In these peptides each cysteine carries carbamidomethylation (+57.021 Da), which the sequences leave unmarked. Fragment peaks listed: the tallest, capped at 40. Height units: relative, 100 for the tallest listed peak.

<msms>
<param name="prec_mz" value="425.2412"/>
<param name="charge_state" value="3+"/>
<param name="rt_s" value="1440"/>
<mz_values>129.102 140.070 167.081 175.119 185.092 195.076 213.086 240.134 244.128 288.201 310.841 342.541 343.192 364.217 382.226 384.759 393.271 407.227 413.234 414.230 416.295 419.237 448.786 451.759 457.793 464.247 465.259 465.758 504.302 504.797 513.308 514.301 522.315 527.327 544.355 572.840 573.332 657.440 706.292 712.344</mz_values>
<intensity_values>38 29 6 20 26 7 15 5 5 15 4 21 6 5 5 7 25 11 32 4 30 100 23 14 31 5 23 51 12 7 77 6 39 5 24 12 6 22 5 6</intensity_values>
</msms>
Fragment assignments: 175.119: y1, 213.086: b2-H2O, 288.201: y2, 382.226: y9 3+, 384.759: y6-NH3 2+, 393.271: y6 2+, 416.295: y3, 419.237: parent-H2O 3+, 448.786: y7-H2O 2+, 457.793: y7 2+, 513.308: y8-H2O 2+, 522.315: y8 2+, 527.327: y4-NH3, 544.355: y4, 572.840: y9 2+, 657.440: y5, 712.344: b6-H2O
Proposed peptide: ETEEKLQKLR [0.99]
Modified residues: none; Explained intensity: 58%; Protein match: ATPase MORC2 (MORC2, Q9Y6X9); Residues: 989-998; Species: Homo sapiens

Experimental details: Species of origin: Homo sapiens. Enzyme: trypsin. MS/MS fragmentation: HCD.